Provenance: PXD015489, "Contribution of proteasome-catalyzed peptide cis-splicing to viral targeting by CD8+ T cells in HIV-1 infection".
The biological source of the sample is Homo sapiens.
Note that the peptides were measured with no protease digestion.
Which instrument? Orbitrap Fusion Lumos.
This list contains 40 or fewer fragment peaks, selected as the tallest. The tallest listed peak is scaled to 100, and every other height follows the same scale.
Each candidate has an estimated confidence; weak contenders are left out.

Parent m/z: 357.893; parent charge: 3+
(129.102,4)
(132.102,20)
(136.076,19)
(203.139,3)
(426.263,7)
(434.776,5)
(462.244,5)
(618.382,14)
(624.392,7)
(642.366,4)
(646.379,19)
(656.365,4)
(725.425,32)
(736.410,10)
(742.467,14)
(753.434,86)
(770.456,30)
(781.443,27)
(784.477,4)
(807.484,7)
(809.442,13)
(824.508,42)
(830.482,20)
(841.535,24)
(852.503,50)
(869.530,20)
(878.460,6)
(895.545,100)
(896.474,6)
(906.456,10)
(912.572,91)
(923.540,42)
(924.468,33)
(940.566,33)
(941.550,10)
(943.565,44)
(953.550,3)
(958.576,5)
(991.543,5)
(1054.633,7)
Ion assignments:
- y1, 132.102
- y2, 203.139
- y7, 830.482
- y8, 943.565
- b6, 770.456
- b7, 869.530
- b8, 940.566
- y6-H2O, 656.365
- b5-NH3, 624.392
- b6-NH3, 753.434
- b7-NH3, 852.503
- b7-H2O++, 426.263
- b8-NH3, 923.540
- a6, 742.467
- a7, 841.535
- a8, 912.572
Possible peptides:
1) KIRSREVAL | confident
Molecular formula: C46H86N16O13 | Bond coverage: 5 of 8 | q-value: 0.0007 | Observed mass: 1070.657 Da